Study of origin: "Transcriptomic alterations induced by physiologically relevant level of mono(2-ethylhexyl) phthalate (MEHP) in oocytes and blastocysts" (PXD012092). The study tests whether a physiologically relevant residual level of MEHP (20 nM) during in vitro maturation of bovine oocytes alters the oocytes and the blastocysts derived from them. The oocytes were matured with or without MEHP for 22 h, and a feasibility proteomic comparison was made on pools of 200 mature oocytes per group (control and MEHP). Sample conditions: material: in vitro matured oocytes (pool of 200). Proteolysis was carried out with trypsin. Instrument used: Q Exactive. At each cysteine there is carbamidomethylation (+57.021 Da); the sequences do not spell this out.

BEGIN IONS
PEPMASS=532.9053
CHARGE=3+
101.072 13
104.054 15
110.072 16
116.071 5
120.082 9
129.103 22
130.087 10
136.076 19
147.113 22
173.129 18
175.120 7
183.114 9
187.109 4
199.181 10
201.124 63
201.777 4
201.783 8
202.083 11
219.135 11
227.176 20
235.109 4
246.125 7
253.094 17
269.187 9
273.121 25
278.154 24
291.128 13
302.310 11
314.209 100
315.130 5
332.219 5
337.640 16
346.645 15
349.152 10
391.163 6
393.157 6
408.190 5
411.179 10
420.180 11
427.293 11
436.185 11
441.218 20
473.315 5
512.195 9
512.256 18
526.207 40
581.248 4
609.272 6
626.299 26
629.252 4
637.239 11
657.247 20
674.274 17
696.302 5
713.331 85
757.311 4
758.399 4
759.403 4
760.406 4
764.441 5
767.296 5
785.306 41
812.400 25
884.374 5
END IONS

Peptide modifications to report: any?
The answer is no.

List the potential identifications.
SWHDMQVSNAYMK
Estimated probability: 0.99
Lower-ranked matches: none close

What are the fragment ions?
713.331: y6; 785.306: b6; 526.207: b4; 626.299: y5; 273.121: internal SNA; 812.400: y7; 278.154: y2; 147.113: y1; 129.103: y1-H2O; 657.247: b5; 441.218: y3; 136.076: immonium Y; 512.256: y4; 253.094: internal HD; 110.072: immonium H; 104.054: immonium M; 101.072: immonium Q; 436.185: internal SNAY; 202.083: internal SN; 349.152: internal NAY; 411.179: b3; 130.087: y1-NH3; 512.195: internal HDMQ; 246.125: a2; 609.272: y5-NH3; 393.157: b6++; 696.302: y6-NH3; 884.374: b7; 767.296: b6-H2O; 235.109: internal AY; 757.311: a6; 629.252: a5; 187.109: internal VS

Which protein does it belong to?
TPD52 like 2 (TPD52L2, A0A3Q1MQD7), residues 96 to 108.